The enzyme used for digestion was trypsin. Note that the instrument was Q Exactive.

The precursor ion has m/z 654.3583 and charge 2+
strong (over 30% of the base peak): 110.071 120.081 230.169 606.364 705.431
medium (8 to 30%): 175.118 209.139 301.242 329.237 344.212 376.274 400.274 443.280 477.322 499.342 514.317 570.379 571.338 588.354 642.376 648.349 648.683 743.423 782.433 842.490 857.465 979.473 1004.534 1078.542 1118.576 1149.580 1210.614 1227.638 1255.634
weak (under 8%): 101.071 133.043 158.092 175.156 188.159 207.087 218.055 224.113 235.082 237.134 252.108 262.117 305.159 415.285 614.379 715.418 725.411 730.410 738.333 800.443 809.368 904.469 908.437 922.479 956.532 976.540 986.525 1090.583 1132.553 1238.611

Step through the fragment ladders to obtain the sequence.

The neutral mass of the precursor (m/z 654.3583, 2+) is 1306.702 Da.

The y-ion series, read from the C-terminus, with a start of 19.018 (water plus a proton):
y1 175.118: +156.100 = R
y? 738.333: +563.215 = a gap of unknown composition
y? 809.368: +71.035 = A
y? 908.437: +99.069 = V
y? 979.473: +71.036 = A
Last y ion to MH+: 328.24 = V with the terminal +229.16

The b series is read from the N-terminus and starts from a proton (1.007):
b1 329.237: +328.230 = V with the terminal +229.16
b2 400.274: +71.037 = A
b3 499.342: +99.068 = V
b4 570.379: +71.037 = A
b5 730.410: +160.031 = C(+57.02)
b7 986.525: +256.115 = maybe Q + Q
From the last b ion to the whole peptide (MH+ - H2O): 303.17 = possibly F + R

Across the two ladders, b 986.525 to the complement of y 175.118: 147.07 = F

Sequence with mass gaps: (tmt)-VAVAC(cam)<256.115>FR.

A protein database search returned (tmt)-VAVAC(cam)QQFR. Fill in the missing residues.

- QQ: calculated 256.117, observed 256.115
Calculated mass 1306.702 Da; observed 1306.702 Da.

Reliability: high
Peak annotations:
* 101.071 = immonium Q
* 120.081 = immonium F
* 133.043 = immonium C(cam)
* 158.092 = y1-NH3
* 175.118 = y1
* 230.169 = cleaved tag
* 301.242 = a1
* 305.159 = y2-NH3
* 329.237 = b1
* 400.274 = b2
* 499.342 = b3
* 570.379 = b4
* 730.410 = b5
* 738.333 = y5
* 809.368 = y6
* 908.437 = y7
* 979.473 = y8
* 986.525 = b7